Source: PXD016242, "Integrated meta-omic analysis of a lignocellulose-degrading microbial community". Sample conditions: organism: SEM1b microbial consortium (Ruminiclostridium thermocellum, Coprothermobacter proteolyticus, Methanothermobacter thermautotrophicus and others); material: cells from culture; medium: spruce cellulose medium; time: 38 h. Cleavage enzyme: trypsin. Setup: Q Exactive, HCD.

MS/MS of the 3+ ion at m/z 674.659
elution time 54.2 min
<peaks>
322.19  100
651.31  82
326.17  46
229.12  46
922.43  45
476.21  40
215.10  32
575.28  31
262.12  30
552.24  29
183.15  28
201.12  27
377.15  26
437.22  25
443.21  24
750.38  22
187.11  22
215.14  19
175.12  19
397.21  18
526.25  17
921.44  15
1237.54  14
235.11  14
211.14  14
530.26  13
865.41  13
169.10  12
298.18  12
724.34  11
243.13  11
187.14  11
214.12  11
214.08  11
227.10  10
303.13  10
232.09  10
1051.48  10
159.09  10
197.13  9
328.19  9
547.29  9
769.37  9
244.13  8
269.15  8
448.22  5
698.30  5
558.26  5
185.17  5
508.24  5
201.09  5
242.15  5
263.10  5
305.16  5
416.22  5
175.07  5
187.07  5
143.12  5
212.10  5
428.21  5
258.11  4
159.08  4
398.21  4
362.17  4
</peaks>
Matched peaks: {"159.08": "internal DA-CO", "175.12": "y1", "183.15": "internal PL-CO", "187.07": "internal DA", "187.11": "a2", "197.13": "internal VP", "201.09": "internal AE", "201.12": "internal LD-CO", "211.14": "internal PL", "214.12": "internal NV", "215.10": "b2", "229.12": "internal LD", "235.11": "internal DF-CO", "258.11": "internal AEG", "262.12": "internal FN", "263.10": "internal DF", "305.16": "y2-NH3", "322.19": "y2", "326.17": "internal PLD", "362.17": "b3", "377.15": "internal DFN", "397.21": "internal PLDA", "437.22": "y3", "448.22": "a4", "476.21": "b4", "526.25": "internal PLDAE", "547.29": "a5", "552.24": "y4", "558.26": "b5-NH3", "575.28": "b5", "651.31": "y5", "724.34": "y13 2+", "750.38": "y6", "865.41": "y7", "922.43": "y8", "1051.48": "y9", "1237.54": "y11"}
Candidates, best first:
- VDFNVPLDAEGN[Deamidated]VVDDFR (prob. 0.90)
Calculated mass: 2020.9378 Da; Matched intensity: 77%; Bonds covered: 14 of 17; Protein: Phosphoglycerate kinase (pgk, B5Y8I0); Protein's organism: Coprothermobacter proteolyticus; Order not fixed by the main ion series: V1-D2, P6-L7, D8-A9